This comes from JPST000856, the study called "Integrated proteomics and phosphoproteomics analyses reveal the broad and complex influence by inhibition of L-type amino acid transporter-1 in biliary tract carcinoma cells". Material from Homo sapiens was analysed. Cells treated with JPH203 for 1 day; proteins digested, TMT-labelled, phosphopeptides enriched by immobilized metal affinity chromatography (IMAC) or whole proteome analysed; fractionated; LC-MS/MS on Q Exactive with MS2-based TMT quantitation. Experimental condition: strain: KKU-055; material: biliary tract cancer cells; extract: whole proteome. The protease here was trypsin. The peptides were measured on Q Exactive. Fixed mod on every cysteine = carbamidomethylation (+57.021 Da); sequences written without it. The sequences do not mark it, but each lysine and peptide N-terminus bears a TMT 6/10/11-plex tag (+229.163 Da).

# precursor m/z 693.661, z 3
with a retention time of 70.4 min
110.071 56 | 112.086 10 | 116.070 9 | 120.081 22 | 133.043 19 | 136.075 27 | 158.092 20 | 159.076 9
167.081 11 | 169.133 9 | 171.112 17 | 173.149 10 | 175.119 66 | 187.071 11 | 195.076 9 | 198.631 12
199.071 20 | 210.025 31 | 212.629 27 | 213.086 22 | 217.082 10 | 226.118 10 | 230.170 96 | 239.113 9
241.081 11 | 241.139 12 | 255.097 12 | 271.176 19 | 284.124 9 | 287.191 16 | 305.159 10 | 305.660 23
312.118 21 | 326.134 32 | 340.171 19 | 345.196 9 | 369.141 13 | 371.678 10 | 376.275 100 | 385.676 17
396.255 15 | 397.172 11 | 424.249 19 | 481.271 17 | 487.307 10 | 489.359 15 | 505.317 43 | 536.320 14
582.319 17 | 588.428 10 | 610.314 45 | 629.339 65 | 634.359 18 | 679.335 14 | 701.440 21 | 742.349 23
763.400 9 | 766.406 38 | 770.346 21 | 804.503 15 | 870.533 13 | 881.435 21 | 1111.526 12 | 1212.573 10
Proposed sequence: GHGECPTTEN[+0.9840]TETFIR
How sure: 0.99
PTMs: deamidation on N10
Theoretical neutral mass: 2077.9578 Da
Order not shown by the fragments: T8-E9, T11-E12, T13-I15
Annotation: 110.071: H immonium, 112.086: R-NH3 immonium, 120.081: F immonium, 133.043: C(cam) immonium, 158.092: y1-NH3, 175.119: y1, 212.629: b2++, 230.170: whole tag, 241.139: b3++, 271.176: y2-NH3, 287.191: b1, 305.660: b4++, 385.676: b5++, 396.255: a2, 424.249: b2, 481.271: b3, 536.320: y4, 582.319: a4, 610.314: b4, 742.349: a5, 766.406: y6, 770.346: b5, 881.435: y7, 1111.526: y9, 1212.573: y10